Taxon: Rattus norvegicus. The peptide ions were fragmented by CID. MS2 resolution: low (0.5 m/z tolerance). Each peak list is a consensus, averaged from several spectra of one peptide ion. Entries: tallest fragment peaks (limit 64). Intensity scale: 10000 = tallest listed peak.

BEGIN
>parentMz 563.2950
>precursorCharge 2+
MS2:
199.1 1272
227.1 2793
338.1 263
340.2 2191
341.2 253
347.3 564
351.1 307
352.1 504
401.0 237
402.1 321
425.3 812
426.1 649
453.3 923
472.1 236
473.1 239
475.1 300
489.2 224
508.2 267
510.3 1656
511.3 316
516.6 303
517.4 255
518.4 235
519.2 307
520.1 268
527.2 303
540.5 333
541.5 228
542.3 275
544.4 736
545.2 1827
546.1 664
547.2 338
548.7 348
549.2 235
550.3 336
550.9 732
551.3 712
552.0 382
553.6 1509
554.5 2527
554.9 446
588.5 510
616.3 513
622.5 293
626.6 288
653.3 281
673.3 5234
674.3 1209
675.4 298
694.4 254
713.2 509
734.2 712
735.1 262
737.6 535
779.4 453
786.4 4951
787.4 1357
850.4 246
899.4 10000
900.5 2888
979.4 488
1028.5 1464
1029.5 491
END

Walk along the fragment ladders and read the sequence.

Precursor m/z 563.2950, charge 2+, neutral mass 1124.575 Da.

y series | from C-terminus | start H2O + H+ (19.018):
y 347.3: +328.3 = residues not identified by this step
y 510.3: +163.0 = Y
y 673.3: +163.0 = Y
y 786.4: +113.1 = L/I
y 899.4: +113.0 = L/I
y 1028.5: +129.1 = E
Last y ion to whole peptide (MH+): 97.1 = P

The b-ion series, read from the N-terminus, with a start of 1.007 (one proton):
b2 227.1: +226.1 = perhaps E + P, or L/I + L/I (order unknown)
b3 340.2: +113.1 = L/I
b4 453.3: +113.1 = L/I
b5 616.3: +163.0 = Y
b6 779.4: +163.1 = Y
b7 850.4: +71.0 = A
b8 979.4: +129.0 = E
What is left from the last b ion to MH+ less water: 128.2 = K/Q

With a calculated mass of 1124.575 Da, PELLYYAEK is the matched peptide. These steps cannot tell L from I or K from Q.

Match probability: 99%
Matched peaks:
* 347.3 = y3
* 510.3 = y4
* 673.3 = y5
* 786.4 = y6
* 899.4 = y7
* 1028.5 = y8
* 227.1 = b2
* 340.2 = b3
* 453.3 = b4
* 616.3 = b5
* 779.4 = b6
* 850.4 = b7
* 979.4 = b8
* 199.1 = a2
* 425.3 = a4
* 554.5 = precursor-H2O++
* 511.3 = y4 isotope
* 674.3 = y5 isotope
* 787.4 = y6 isotope
* 900.5 = y7 isotope
* 1029.5 = y8 isotope